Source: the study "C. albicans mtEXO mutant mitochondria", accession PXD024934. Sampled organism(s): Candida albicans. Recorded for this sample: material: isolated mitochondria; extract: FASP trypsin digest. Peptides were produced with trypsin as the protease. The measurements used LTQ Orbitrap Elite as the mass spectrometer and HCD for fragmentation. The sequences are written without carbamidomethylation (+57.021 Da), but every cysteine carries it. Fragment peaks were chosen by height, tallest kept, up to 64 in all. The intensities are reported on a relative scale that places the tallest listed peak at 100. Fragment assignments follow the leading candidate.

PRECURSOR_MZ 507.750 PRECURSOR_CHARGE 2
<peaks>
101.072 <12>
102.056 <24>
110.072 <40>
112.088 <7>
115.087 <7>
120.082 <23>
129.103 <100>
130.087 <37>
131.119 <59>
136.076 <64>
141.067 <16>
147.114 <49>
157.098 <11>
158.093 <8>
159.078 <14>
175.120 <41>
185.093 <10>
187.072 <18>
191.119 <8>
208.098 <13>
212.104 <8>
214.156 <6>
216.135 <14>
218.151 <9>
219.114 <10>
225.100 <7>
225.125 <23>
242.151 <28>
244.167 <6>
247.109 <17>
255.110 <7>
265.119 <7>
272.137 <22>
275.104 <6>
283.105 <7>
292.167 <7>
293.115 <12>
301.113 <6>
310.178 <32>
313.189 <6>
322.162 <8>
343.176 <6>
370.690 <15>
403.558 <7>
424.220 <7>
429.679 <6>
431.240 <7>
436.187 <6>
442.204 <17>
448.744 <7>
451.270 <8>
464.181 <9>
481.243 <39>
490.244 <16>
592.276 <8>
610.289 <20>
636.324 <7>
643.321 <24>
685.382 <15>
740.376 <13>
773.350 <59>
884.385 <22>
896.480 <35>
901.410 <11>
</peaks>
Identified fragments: 147.114 y1+ +K; 310.178 y2+ +Y; 424.220 y3+ +N; 481.243 y4+ +G; 610.289 y5+ +E; 773.350 y6+ +Y; 901.410 y7+ +Q; 242.151 b2+ +IQ; 129.103 y1-H2O+; 130.087 y1-NH3+; 292.167 y2-H2O+; 592.276 y5-H2O+; 884.385 y7-NH3+; 442.204 y7-H2O++; 225.125 b2-NH3+; 214.156 a2+; 283.105 internal EGN-H2O; 301.113 internal EGN; 464.181 internal YEGN; 101.072 immonium Q; 102.056 immonium E; 136.076 immonium Y
Likeliest peptide: IQYEGNYK, confident, 99%
Modified residues: none; Molecular formula: C46H67N11O15; Calculated mass: 1013.4818 Da; Share of listed intensity explained: 50%; Backbone bonds with an ion: 7 of 7; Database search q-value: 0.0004; From protein: Uncharacterized protein (CAALFM_C107160CA, A0A1D8PE03); Protein's organism: Candida albicans; Observed mass: 1013.485 Da; Residues whose order the peaks leave open: none